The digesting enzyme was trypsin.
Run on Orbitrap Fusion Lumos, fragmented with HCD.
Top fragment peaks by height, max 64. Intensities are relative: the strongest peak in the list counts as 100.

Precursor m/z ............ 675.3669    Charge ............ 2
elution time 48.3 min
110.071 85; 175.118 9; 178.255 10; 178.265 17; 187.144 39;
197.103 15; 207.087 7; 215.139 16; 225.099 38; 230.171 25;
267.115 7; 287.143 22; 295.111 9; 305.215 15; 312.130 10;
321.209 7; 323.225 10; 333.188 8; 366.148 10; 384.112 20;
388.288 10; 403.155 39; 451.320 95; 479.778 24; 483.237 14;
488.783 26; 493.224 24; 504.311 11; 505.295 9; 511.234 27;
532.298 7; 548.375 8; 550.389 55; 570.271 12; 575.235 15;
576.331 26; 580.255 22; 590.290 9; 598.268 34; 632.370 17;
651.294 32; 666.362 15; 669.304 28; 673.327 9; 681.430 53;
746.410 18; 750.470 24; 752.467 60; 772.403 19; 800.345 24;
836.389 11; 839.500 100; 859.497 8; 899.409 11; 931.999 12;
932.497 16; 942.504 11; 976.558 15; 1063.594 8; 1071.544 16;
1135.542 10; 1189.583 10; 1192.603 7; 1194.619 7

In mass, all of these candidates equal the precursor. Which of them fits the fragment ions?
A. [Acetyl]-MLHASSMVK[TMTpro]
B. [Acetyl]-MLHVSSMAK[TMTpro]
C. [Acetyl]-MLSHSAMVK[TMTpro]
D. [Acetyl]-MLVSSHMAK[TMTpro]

Result: C, [Acetyl]-MLSHSAMVK[TMTpro]. Compare the matched b and y ions: 9 for A, 5 for B, 15 for C and 5 for D.

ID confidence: 99%
Fragment annotation:
451.32 → y1
550.39 → y2
681.43 → y3
752.47 → y4
839.50 → y5
976.56 → y6
488.78 → y6++
1063.59 → y7
532.30 → y7++
287.14 → b2
511.23 → b4
598.27 → b5
669.30 → b6
800.35 → b7
899.41 → b8
479.78 → y6-H2O++
493.22 → b4-H2O
580.26 → b5-H2O
651.29 → b6-H2O
483.24 → a4
570.27 → a5
666.36 → p-H2O++
197.10 → int(SH-CO)
207.09 → int(SH-H2O)
225.10 → int(SH)
312.13 → int(SHS)
110.07 → immonium H
305.22 → intact tag